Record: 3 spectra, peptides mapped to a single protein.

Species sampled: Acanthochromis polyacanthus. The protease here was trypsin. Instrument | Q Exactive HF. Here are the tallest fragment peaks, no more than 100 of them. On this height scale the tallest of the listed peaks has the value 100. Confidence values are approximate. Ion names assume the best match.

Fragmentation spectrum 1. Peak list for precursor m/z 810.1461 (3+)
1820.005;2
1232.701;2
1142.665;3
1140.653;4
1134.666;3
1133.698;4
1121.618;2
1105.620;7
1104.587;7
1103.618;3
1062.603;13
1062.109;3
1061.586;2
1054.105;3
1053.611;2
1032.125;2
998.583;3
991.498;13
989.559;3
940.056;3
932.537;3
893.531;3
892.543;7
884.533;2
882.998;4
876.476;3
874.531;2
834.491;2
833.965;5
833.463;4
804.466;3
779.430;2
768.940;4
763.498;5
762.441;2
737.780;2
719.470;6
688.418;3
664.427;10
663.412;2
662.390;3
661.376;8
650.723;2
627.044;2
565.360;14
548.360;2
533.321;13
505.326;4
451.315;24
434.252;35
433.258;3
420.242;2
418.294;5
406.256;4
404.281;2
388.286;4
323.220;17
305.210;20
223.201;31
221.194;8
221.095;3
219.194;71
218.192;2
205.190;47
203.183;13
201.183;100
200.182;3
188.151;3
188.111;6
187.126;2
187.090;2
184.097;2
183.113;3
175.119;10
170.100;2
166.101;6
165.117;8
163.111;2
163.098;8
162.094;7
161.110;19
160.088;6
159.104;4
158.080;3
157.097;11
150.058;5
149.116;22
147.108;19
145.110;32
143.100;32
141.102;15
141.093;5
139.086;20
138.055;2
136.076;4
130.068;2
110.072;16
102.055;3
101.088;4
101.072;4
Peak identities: 451.32 is y1, 565.36 is y2, 664.43 is y3, 763.50 is y4, 892.54 is y5, 719.47 is y7++, 884.53 is y10++, 434.25 is b1, 533.32 is b2, 661.38 is b3, 762.44 is b4, 876.48 is b5, 991.50 is b6, 1104.59 is b7, 768.94 is b8++, 833.46 is b9++, 883.00 is b10++, 932.54 is b11++, 989.56 is b12++, 874.53 is y5-H2O, 940.06 is y11-NH3++, 406.26 is a1, 505.33 is a2, 804.47 is prec-NH3+++, 101.07 is imm. Q, 102.06 is imm. E, 305.21 is whole tag, 833.97 is b9++ iso1
Possible peptides:
1) [iTRAQ8plex]-EVQTNDLK[iTRAQ8plex]EVVNK[iTRAQ8plex] (99%)

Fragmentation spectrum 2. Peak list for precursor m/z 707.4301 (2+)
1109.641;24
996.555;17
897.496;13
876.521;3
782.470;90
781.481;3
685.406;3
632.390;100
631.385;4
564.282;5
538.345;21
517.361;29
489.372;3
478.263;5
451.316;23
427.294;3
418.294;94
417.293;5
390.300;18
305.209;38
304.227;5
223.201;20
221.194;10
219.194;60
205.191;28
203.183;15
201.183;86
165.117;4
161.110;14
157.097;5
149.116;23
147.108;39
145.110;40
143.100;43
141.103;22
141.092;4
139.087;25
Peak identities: 451.32 is y1, 538.35 is y2, 685.41 is y3, 782.47 is y4, 897.50 is y5, 996.56 is y6, 418.29 is b1, 517.36 is b2, 632.39 is b3, 876.52 is b5, 390.30 is a1, 489.37 is a2, 305.21 is whole tag
Possible peptides:
1) [iTRAQ8plex]-IVDPFSK[iTRAQ8plex] (99%)

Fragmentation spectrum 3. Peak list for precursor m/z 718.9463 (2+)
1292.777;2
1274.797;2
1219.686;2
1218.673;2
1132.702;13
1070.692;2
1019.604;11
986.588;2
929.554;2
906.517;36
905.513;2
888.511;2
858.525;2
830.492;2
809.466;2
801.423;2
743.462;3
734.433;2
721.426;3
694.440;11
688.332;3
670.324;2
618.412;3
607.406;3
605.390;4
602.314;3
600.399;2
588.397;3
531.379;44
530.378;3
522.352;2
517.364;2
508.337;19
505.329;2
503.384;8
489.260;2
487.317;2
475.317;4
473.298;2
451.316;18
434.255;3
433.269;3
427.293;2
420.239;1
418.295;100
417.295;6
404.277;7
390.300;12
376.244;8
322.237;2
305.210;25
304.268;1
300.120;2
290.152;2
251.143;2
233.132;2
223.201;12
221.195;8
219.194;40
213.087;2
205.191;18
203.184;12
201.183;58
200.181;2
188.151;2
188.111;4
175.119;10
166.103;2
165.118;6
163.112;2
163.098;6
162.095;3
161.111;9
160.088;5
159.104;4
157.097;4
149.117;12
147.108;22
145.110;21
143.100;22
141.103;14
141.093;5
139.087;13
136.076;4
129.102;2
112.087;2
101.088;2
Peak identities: 451.32 is y1, 508.34 is y2, 607.41 is y3, 694.44 is y4, 809.47 is y5, 906.52 is y6, 1019.60 is y7, 418.30 is b1, 531.38 is b2, 743.46 is b4, 830.49 is b5, 929.55 is b6, 986.59 is b7, 888.51 is y6-H2O, 390.30 is a1, 503.38 is a2, 300.12 is int. PDS, 305.21 is whole tag
Possible peptides:
1) [iTRAQ8plex]-LIPDSVGK[iTRAQ8plex] (99%)

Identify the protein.
Small ribosomal subunit protein eS1 (RPS3A, A0A3Q1GNX5).

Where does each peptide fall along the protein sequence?
IVDPFSK (21-27), EVQTNDLKEVVNK (175-187), LIPDSVGK (188-195).

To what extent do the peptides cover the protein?
11% coverage, from 28 of 266 residues.